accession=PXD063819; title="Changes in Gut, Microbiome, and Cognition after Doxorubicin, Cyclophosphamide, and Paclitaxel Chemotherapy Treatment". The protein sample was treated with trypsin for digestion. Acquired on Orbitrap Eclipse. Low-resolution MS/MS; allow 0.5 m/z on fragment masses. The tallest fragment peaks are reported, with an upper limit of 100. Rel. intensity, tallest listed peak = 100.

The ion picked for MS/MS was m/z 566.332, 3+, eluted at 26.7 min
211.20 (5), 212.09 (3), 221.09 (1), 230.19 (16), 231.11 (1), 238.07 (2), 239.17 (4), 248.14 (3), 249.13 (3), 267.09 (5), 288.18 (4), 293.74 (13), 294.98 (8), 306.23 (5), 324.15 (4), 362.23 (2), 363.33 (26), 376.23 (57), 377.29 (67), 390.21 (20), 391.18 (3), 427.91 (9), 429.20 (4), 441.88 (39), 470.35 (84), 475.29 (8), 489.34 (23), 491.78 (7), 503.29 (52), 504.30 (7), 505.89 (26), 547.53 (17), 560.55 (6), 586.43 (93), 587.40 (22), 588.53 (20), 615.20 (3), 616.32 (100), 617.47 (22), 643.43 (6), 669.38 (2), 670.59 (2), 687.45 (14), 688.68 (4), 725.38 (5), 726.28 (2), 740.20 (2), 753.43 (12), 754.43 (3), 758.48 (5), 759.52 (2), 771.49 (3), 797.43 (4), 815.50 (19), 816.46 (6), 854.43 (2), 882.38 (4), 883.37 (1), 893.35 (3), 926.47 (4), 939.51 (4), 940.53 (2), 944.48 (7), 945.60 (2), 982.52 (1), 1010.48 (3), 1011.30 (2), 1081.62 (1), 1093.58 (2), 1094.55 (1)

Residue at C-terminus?
Lysine (K)

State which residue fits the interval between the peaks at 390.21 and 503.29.
Between the peaks lies a gap of 113.08, matching leucine or isoleucine (L/I), for which the residue mass is 113.08.

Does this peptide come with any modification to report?
Yes; a TMT 6/10/11-plex tag on the N-terminus, carbamidomethylation on C1 and a TMT 6/10/11-plex tag on K11.

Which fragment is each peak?
376.23 (y1 +K(tmt)), 489.34 (y2 +I), 586.43 (y3 +P), 293.74 (y3++), 687.45 (y4 +T), 758.48 (y5 +A), 815.50 (y6 +G), 944.48 (y7 +E), 1081.62 (y8 +H), 390.21 (b1 +(tmt)-C(cam)), 503.29 (b2 +L), 616.32 (b3 +I), 753.43 (b4 +H), 377.29 (b4++), 882.38 (b5 +E), 441.88 (b5++), 939.51 (b6 +G), 470.35 (b6++), 1010.48 (b7 +A), 505.89 (b7++), 1093.58 (b8-H2O), 547.53 (b8-H2O++), 362.23 (a1), 475.29 (a2), 725.38 (a4), 391.18 (b1 iso1), 504.30 (b2 iso1), 587.40 (y3 iso1), 617.47 (b3 iso1), 754.43 (b4 iso1), 759.52 (y5 iso1), 816.46 (y6 iso1), 883.37 (b5 iso1), 940.53 (b6 iso1), 945.60 (y7 iso1), 1011.30 (b7 iso1), 1094.55 (b8-H2O iso1)

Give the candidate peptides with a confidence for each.
(tmt)-C(cam)LIHEGATPIK(tmt), 99%

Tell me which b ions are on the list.
b1, b2, b3, b4, b5, b6 and b7.

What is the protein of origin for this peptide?
Basement membrane-specific heparan sulfate proteoglycan core protein (Hspg2, E9PZ16), residues 3040 to 3050.

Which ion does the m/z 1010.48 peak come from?
m/z 1010.48 is assigned as b7, that is, the first 7 residues (CLIHEGA), charge 1+.

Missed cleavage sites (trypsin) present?
No missed sites.